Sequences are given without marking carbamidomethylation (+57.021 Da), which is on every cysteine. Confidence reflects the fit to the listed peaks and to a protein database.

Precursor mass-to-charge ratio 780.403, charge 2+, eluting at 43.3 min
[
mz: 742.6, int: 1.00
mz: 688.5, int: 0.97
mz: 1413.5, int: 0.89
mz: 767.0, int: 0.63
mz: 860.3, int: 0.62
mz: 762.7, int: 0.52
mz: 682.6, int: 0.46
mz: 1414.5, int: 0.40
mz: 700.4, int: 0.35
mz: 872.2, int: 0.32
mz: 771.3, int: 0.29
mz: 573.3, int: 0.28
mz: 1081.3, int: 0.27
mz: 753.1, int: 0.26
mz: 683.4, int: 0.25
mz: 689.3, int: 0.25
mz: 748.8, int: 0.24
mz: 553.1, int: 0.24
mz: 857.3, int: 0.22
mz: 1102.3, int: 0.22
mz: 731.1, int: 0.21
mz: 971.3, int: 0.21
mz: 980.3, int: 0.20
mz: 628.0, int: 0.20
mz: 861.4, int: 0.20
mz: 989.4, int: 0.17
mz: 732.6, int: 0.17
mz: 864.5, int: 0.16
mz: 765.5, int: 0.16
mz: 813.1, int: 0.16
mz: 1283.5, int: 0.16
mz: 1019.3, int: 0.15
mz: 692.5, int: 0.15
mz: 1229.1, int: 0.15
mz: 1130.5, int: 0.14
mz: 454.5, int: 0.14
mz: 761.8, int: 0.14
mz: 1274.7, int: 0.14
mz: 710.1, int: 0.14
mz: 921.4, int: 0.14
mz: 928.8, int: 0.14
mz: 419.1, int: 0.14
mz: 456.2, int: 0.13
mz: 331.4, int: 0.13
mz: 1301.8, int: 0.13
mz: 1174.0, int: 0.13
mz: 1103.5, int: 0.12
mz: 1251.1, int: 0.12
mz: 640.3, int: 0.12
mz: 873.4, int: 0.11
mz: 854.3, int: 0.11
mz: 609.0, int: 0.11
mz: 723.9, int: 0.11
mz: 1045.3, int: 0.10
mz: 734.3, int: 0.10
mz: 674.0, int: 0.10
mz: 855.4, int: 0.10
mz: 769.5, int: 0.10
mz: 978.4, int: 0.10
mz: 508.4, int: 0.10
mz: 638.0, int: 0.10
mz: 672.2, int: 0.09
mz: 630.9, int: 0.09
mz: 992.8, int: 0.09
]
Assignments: 331.4 (y3 +AIK), 573.3 (y5 +NQ), 688.5 (y6 +D), 860.3 (y8 +AT), 989.4 (y9 +E), 1102.3 (y10 +L), 1274.7 (y12 +TA), 638.0 (y12++), 700.4 (b7), 872.2 (b9 +AT), 1413.5 (b14), 553.1 (b6-H2O), 854.3 (b9-H2O), 1283.5 (b13-NH3), 689.3 (y6 isotope), 861.4 (y8 isotope), 873.4 (b9 isotope), 1103.5 (y10 isotope), 1414.5 (b14 isotope)
Assignment: DGLTALEATDNQAIK
Confidence in the match: high
Not ruled out: none close
Modified residues: none
Theoretical neutral mass: 1558.7839 Da
Intensity explained: 40%
Backbone bonds with an ion: 8 of 14
Protein: Myotrophin (Mtpn, P62774)
Neutral mass: 1558.791 Da
Residues the ladder does not order: D1-L3, T4-A5, A8-T9, N11-Q12, A13-I14

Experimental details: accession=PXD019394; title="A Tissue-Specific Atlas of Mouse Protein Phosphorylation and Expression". Material from Mus musculus was analysed. Digestion protease: trypsin. MS2 spectra: CID, acquired on LTQ Orbitrap. Fragment masses are of low resolution, good to about 0.5 m/z.